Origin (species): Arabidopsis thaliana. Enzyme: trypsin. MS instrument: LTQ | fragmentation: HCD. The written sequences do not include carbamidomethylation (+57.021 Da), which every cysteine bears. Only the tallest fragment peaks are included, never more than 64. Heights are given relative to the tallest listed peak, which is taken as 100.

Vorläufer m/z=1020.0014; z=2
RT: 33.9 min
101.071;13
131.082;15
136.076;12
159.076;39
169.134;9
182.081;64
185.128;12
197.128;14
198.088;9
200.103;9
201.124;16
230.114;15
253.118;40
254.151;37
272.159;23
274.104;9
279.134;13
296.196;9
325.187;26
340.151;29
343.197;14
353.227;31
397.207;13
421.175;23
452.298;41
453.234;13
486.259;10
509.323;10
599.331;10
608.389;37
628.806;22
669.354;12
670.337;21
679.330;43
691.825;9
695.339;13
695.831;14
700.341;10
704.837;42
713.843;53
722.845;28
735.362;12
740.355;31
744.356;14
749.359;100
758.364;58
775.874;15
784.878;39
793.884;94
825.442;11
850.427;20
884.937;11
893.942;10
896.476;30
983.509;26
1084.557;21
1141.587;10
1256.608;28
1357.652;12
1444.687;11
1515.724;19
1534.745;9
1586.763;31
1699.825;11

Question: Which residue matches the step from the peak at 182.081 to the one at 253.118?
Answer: The gap comes to 71.037. The residue that fits is alanine (A), residue mass 71.037.

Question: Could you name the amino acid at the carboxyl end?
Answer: Tyrosine, i.e. Y.

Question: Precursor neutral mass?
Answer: A neutral mass of 2037.988 Da follows from (m/z − 1.00728) × 2.

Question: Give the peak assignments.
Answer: {"182.081": "y1", "253.118": "y2", "340.151": "y3", "453.234": "y4", "353.227": "b3", "452.298": "b4", "509.323": "b5", "608.389": "b6", "825.442": "b8", "896.476": "b9", "983.509": "b10", "1084.557": "b11", "1141.587": "b12", "1256.608": "b13", "628.806": "b13++", "1357.652": "b14", "679.330": "b14++", "1444.687": "b15", "722.845": "b15++", "1515.724": "b16", "758.364": "b16++", "1586.763": "b17", "793.884": "b17++", "850.427": "b18++", "893.942": "b19++", "713.843": "b15-H2O++", "749.359": "b16-H2O++", "784.878": "b17-H2O++", "884.937": "b19-H2O++", "131.082": "internal AS-CO", "159.076": "internal AS", "169.134": "internal PV-CO", "185.128": "internal AL", "197.128": "internal PV", "201.124": "internal LS", "230.114": "internal SAA", "254.151": "internal ALS-H2O", "272.159": "internal ALS", "274.104": "internal TGD", "296.196": "internal PVV", "343.197": "internal SAAL", "136.076": "immonium Y"}

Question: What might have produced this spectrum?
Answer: RPVVGVGCASTGDTSAALSAY (prob. 99%)

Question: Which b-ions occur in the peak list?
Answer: b3, b4, b5, b6, b8, b9, b10, b11, b12, b13, b14, b15, b16, b17, b18 and b19.

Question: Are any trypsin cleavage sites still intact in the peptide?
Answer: Missed cleavages: none.

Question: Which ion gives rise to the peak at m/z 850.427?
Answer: m/z 850.427: b18++, the first 18 residues (RPVVGVGCASTGDTSAAL), charge 2+.

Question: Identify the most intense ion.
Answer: The peak at m/z 749.359 is assigned to b16-H2O++, which represents the first 16 residues (RPVVGVGCASTGDTSA), charge 2+ after loss of water.